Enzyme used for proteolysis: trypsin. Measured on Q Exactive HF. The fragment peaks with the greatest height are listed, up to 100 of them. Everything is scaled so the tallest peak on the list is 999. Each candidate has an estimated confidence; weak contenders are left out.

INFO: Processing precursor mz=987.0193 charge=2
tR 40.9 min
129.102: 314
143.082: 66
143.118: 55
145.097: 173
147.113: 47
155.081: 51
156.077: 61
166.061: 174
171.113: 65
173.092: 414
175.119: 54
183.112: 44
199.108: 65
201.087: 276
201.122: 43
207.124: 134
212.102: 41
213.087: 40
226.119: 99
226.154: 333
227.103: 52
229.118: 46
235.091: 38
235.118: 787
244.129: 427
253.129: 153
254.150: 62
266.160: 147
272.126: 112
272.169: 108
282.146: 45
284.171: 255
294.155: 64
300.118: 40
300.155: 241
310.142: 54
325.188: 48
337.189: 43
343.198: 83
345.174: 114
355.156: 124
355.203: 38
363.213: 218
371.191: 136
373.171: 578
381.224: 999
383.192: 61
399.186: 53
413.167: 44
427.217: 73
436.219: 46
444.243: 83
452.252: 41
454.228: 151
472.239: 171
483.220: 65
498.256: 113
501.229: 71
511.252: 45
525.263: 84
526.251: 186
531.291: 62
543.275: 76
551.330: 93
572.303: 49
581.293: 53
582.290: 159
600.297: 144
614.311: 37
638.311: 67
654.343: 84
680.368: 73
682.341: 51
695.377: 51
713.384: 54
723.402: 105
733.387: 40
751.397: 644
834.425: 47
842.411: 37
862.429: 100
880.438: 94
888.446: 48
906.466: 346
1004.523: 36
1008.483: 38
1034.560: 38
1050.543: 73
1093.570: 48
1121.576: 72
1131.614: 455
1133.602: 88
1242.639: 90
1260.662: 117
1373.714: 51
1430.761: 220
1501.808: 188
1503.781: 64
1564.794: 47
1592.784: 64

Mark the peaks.
ion	m/z
y1-H2O	129.102
internal-AA	143.082
internal-VA-CO	143.118
a2	145.097
y1	147.113
b2-H2O	155.081
internal-VA	171.113
b2	173.092
internal-EP-CO	199.108
internal-AE	201.087
internal-EV-CO	201.122
internal-PH-CO	207.124
b3-H2O	226.119
internal-PK	226.154
internal-EP	227.103
internal-EV	229.118
internal-PH	235.118
b3	244.129
y2-H2O	266.160
internal-AEV-H2O	282.146
y2	284.171
internal-AEV	300.155
a4	345.174
y3-H2O	363.213
internal-AAEV	371.191
b4	373.171
y3	381.224
internal-PEEG	413.167
a5	444.243
internal-EPKP	452.252
b5-H2O	454.228
b5	472.239
b6-H2O	525.263
internal-PEEGI	526.251
b6	543.275
y5	551.330
a7	572.303
internal-PKPEE	581.293
b7-H2O	582.290
b7	600.297
internal-PKPEEG	638.311
y6	680.368
b8-H2O	695.377
b8	713.384
y14++	751.397
y8	906.466
y9	1034.560
b11-NH3	1050.543
y10	1131.614
y11-H2O	1242.639
y11	1260.662
y13	1430.761
y14	1501.808

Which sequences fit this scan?
TAAEVAGIEPKPEEGIPHK (secure, 99%)

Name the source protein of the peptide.
Lysine--tRNA ligase (ALT_0698, A0AAN4T735, Aspergillus lentulus), residues 586 to 604.

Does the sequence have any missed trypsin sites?
Zero.

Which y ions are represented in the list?
y1, y2, y3, y5, y6, y8, y9, y10, y11, y13 and y14.

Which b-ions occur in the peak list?
b2, b3, b4, b5, b6, b7 and b8.